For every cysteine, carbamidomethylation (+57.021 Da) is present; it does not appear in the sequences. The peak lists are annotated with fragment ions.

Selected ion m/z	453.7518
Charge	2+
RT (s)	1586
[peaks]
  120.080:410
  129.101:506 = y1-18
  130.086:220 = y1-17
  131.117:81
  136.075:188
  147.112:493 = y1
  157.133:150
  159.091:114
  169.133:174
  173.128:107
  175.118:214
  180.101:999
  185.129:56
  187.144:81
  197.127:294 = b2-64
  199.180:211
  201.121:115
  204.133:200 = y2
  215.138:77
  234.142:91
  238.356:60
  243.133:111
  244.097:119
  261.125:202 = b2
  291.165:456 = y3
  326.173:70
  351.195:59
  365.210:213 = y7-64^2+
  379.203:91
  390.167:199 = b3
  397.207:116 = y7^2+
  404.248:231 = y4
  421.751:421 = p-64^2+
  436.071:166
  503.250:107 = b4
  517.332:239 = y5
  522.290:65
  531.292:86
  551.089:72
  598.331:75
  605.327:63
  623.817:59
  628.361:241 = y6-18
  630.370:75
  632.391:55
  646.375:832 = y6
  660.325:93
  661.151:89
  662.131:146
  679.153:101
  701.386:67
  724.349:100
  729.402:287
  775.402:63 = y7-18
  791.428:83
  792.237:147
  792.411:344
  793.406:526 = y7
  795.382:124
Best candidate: LM[Oxidation]ELLSGK
Estimated probability: 99%
PTMs: oxidation on M2
Elemental formula: C39H71N9O13S
Theoretical neutral mass: 905.4892 Da
Matched intensity: 49%
Bond coverage: 7 of 7
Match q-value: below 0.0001
Species: Caenorhabditis elegans
Residues whose order the peaks leave open: none

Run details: Sampled organism(s): Caenorhabditis elegans. Recorded for this sample: material: embryos; treatment: heat stress (26 °C); extract: GFP-Trap immunoprecipitation. Cleavage enzyme: trypsin. Data were collected with HCD fragmentation on Orbitrap Exploris 480.